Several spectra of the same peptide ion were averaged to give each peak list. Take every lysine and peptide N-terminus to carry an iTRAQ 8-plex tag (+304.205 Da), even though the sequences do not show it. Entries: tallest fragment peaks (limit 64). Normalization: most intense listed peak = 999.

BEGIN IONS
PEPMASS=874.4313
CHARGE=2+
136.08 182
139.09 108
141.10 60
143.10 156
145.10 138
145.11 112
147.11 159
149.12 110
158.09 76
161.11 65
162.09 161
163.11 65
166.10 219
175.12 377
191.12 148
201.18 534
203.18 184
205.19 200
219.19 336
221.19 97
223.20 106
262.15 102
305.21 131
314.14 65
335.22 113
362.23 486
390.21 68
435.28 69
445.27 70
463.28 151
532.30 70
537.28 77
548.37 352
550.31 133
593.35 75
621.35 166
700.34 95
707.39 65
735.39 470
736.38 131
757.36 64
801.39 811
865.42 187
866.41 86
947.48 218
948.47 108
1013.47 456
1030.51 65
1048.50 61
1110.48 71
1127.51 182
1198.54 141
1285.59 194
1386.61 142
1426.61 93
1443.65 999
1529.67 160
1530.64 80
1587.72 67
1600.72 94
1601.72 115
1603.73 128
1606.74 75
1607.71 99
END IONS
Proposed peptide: GTSANPDTYFQSR, confident
Mods: only the fixed ones
Calculated monoisotopic mass: 1746.8480 Da
Matched intensity: 50%
Backbone bonds with an ion: 11 of 12
Protein: Probable pyruvate-flavodoxin oxidoreductase (ydbK, P52647)
Position in protein: 213-225
Order taken from the database: P6-D7
Interpreted peaks: 136.08 [immonium Y], 158.09 [y1-17], 175.12 [y1], 262.15 [y2], 305.21 [tag ion], 314.14 [internal PDT], 362.23 [b1], 390.21 [y3], 435.28 [a2], 445.27 [b2-18], 463.28 [b2], 532.30 [b3-18], 537.28 [y4], 550.31 [b3], 593.35 [a4], 621.35 [b4], 700.34 [y5], 707.39 [a5], 735.39 [b5], 801.39 [y6], 865.42 [precursor-18(2+)], 947.48 [b7], 948.47 [b7 13C], 1013.47 [y8], 1030.51 [b8-18], 1048.50 [b8], 1110.48 [y9-17], 1127.51 [y9], 1198.54 [y10], 1285.59 [y11], 1386.61 [y12]

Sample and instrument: Organism of origin: Escherichia coli. Fragmentation method: HCD.